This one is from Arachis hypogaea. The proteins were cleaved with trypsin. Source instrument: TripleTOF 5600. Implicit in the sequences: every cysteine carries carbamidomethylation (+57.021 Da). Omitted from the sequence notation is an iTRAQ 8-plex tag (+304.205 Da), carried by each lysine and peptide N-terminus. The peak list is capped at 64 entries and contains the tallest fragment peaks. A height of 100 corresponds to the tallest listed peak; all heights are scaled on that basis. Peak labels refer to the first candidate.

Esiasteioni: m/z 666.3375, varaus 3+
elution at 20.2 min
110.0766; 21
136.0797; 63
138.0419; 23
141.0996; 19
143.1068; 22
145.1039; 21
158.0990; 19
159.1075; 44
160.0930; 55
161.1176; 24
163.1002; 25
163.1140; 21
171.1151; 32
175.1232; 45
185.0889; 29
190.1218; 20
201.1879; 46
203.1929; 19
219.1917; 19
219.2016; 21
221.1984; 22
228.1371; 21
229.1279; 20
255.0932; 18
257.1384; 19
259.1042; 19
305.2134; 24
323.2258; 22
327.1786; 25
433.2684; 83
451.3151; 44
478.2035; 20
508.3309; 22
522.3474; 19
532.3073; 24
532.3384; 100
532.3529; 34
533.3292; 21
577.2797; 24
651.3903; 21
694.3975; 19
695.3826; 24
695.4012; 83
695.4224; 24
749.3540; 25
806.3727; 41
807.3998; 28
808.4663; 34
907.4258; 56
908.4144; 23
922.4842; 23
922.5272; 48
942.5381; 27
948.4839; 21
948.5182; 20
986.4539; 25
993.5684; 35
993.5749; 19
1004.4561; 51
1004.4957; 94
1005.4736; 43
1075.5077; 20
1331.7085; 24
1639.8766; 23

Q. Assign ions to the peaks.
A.
  305.2134 cleaved tag
  433.2684 b2
  478.2035 y4
  532.3384 b3
  577.2797 y5
  695.4012 b4
  749.3540 y7
  806.3727 y8
  907.4258 y9
  922.5272 b6
  986.4539 y10-H2O
  993.5684 b7
  1004.4957 y10
  1075.5077 y11

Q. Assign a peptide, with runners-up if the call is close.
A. GAVYLNAPTGATVGMDR - 99%

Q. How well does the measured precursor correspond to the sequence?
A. The calculated m/z is 666.3524, so the error is -22.4 ppm.

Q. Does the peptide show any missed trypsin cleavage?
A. Zero missed sites.

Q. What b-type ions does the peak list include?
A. b2, b3, b4, b6 and b7.

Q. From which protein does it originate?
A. CID domain-containing protein (Ahy_B09g100075, A0A444XWR0), residues 985 to 1001; number of other genes with the same peptide: 2.